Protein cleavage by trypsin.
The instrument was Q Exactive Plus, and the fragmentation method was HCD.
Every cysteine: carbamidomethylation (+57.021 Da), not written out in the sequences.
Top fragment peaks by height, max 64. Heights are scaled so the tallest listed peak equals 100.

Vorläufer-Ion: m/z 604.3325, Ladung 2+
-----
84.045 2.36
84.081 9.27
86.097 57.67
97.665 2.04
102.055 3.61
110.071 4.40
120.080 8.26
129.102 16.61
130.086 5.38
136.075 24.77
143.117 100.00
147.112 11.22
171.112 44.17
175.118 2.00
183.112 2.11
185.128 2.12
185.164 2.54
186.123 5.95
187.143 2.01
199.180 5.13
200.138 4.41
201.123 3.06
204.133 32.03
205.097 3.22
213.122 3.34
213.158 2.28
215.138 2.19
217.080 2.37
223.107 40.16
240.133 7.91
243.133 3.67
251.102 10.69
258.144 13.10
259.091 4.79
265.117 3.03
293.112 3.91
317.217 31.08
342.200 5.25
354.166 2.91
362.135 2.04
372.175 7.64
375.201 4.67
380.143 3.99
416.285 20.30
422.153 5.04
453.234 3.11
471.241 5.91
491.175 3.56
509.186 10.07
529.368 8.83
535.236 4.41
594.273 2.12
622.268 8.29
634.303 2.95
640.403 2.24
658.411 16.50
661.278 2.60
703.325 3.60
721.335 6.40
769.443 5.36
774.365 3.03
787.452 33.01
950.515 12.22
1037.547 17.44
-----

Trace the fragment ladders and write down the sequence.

The precursor m/z of 604.3325 at charge 2+ translates to a neutral mass of 1206.650 Da.

Start at 19.018 (water plus a proton) and follow the y series from the C-terminus:
y1 147.112: +128.094 = K
y2 204.133: +57.021 = G
y3 317.217: +113.084 = L/I
y4 416.285: +99.068 = V
y5 529.368: +113.083 = L/I
y6 658.411: +129.043 = E
y7 787.452: +129.041 = E
y8 950.515: +163.063 = Y
y9 1037.547: +87.032 = S
The last y ion falls 170.11 short of MH+, which corresponds to a mass that would fit A + V, or G + L/I

b series, N-terminal residue first, counted from a proton (1.007):
b2 171.112: +170.105 = a mass that would fit A + V, or G + L/I
b3 258.144: +87.032 = S

Combined: <170.105>SYEELVLGK. These steps give only the mass of each gap. Leu and Ile weigh the same, so both are written L.

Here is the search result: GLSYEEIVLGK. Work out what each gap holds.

The gap of 170.105 is GL, calculated 170.106.
Whole peptide: calculated 1206.650 Da, measured 1206.650.

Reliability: 99%
Explained peaks:
- imm E-H2O, 84.045
- imm K-NH3, 84.081
- imm L/I, 86.097
- imm E, 102.055
- y1-H2O, 129.102
- y1-NH3, 130.086
- imm Y, 136.075
- a2, 143.117
- y1, 147.112
- b2, 171.112
- internal LS-H2O, 183.112
- internal IV-CO, 185.164
- y2-H2O, 186.123
- internal LS, 201.123
- y2, 204.133
- internal IV, 213.158
- internal EI-CO, 215.138
- internal SY-CO, 223.107
- b3-H2O, 240.133
- internal EI, 243.133
- internal SY, 251.102
- b3, 258.144
- internal EE, 259.091
- internal YE-CO, 265.117
- internal YE, 293.112
- y3, 317.217
- internal EIV, 342.200
- internal EEI-H2O, 354.166
- internal SYE-H2O, 362.135
- internal EEI, 372.175
- internal SYE, 380.143
- y4, 416.285
- internal YEE, 422.153
- internal EEIV, 471.241
- internal SYEE, 509.186
- y5, 529.368
- internal YEEI, 535.236
- y6-H2O, 640.403
- y6, 658.411
- b6-H2O, 661.278
- y7-H2O, 769.443
- b7-H2O, 774.365
- y7, 787.452
- y8, 950.515
- y9, 1037.547